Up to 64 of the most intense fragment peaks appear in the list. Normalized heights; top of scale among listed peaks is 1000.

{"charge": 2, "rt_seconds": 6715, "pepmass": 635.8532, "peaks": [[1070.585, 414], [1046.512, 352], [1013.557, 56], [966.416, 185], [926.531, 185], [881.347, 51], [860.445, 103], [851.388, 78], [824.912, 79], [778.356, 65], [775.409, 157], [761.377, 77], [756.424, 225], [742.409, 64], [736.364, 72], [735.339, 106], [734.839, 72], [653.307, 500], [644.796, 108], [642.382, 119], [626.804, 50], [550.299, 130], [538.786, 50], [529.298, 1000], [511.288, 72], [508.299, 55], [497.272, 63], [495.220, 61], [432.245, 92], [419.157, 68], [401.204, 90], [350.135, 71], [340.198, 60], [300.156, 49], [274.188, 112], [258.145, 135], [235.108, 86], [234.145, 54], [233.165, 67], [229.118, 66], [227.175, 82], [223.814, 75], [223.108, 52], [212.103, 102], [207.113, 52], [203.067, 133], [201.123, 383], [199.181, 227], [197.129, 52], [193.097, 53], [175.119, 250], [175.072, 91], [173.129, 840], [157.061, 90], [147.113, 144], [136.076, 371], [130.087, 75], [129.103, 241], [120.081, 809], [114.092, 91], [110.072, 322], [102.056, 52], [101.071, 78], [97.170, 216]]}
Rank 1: SLGSGLNLPPTSK 99%
Mods: none | Elemental formula: C55H95N15O19 | Matched intensity: 40% | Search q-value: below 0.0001 | From protein: E3 SUMO-protein ligase RanBP2 (Nup358, A0A0B4K7J2) | Organism: Drosophila melanogaster | Residues whose order the peaks leave open: S1-L2, G5-L6, P10-T11
Interpreted peaks: 147.113 (y1), 234.145 (y2), 432.245 (y4), 529.298 (y5), 642.382 (y6), 756.424 (y7), 926.531 (y9), 1013.557 (y10), 1070.585 (y11), 201.123 (b2), 258.145 (b3), 742.409 (b8), 129.103 (y1-H2O), 130.087 (y1-NH3), 511.288 (y5-H2O), 497.272 (b6-H2O), 173.129 (a2)

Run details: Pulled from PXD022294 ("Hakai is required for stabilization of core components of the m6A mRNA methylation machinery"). Sample organism: Drosophila melanogaster. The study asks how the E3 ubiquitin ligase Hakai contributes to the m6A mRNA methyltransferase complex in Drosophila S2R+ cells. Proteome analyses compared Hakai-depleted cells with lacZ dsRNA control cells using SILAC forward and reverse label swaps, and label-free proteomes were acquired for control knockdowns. Experimental condition: strain: S2R+; material: cells; genotype: control knockdown (lacZ dsRNA). Digest: trypsin. For these measurements the instrument was Q Exactive Plus and fragmentation was done by HCD.